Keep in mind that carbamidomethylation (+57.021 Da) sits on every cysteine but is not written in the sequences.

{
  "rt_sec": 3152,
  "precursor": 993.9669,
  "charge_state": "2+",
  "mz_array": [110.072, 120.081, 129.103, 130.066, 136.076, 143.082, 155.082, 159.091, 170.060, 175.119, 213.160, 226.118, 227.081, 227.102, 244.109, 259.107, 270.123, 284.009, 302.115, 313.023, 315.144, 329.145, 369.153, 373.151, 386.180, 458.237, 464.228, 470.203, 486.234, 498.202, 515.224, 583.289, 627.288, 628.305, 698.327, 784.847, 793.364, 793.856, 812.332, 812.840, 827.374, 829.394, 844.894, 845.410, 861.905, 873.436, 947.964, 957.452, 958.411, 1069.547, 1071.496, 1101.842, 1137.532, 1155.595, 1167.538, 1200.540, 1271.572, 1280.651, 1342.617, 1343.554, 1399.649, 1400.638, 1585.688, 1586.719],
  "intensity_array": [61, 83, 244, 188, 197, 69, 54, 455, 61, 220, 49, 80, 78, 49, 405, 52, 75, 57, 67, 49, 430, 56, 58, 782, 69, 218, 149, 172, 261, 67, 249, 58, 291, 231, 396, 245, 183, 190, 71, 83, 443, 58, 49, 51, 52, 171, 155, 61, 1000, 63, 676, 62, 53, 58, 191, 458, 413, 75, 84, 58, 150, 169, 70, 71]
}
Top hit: GTSRWGAAEIMEAYSMAR 99%
Modified residues: none; Elemental formula: C84H131N25O27S2; Species: Homo sapiens; Observed mass: 1985.919 Da; Residues the ladder does not order: G1-R4, S15-A17
Fragment matches:
y1: 175.119
y4: 464.228
y5: 627.288
y6: 698.327
y7: 827.374
y8: 958.411
y9: 1071.496
y10: 1200.540
y11: 1271.572
y12: 1342.617
y13: 1399.649
y14: 1585.688
y14^2: 793.364
y14-NH3^2: 784.847
internal AA: 143.082
internal WG: 244.109
internal WGA: 315.144
internal GAAE: 329.145
internal WGAA: 386.180
imm. Y: 136.076
imm. W: 159.091

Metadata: The sample was obtained from Homo sapiens. Dissociation method: HCD.